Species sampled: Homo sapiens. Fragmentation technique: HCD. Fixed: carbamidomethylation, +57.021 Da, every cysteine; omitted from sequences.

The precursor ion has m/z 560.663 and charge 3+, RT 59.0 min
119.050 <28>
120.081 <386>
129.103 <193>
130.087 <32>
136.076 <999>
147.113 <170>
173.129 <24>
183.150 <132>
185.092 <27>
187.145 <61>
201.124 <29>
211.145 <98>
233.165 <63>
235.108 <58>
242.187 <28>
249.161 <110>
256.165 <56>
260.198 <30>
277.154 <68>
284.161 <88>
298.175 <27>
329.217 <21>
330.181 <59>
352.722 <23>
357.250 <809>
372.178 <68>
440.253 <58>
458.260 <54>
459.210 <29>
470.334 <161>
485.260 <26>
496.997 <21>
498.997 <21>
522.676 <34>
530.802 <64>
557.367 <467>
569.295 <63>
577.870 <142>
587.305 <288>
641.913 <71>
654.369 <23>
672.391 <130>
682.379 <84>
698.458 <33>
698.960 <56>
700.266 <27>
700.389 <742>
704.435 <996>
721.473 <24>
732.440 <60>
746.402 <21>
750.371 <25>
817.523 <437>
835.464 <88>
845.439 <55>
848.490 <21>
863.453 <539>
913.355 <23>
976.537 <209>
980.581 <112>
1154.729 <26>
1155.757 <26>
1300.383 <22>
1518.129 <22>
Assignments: 120.08 = immonium F, 129.10 = y(1)-H2O, 130.09 = y(1)-NH3, 136.08 = immonium Y, 147.11 = y(1), 173.13 = int. SL-CO, 183.15 = int. LP-CO, 201.12 = int. SL, 211.15 = int. LP, 235.11 = int. FS, 242.19 = y(2)-H2O, 249.16 = int. IY-CO, 260.20 = y(2), 277.15 = int. IY, 298.18 = int. SLP, 329.22 = b(3), 352.72 = y(6)++, 357.25 = y(3), 372.18 = int. LEE, 440.25 = b(4)-H2O, 458.26 = b(4), 459.21 = int. SLEE, 470.33 = y(4), 485.26 = int. LEEI, 557.37 = y(5), 569.30 = b(5)-H2O, 587.31 = b(5), 672.39 = a(6), 682.38 = b(6)-H2O, 700.39 = b(6), 704.44 = y(6), 817.52 = y(7), 845.44 = b(7)-H2O, 863.45 = b(7), 976.54 = b(8), 980.58 = y(8)
Assignment: KSLEEIYLFSLPIK (confident)
Modifications: none
Elemental formula: C81H130N16O22
Calculated mass: 1678.9546 Da
Cleavages seen: 11 of 13
Protein: Small ribosomal subunit protein uS5 (RPS2, P15880)
Position in protein: 76-89
Precursor neutral mass: 1678.967 Da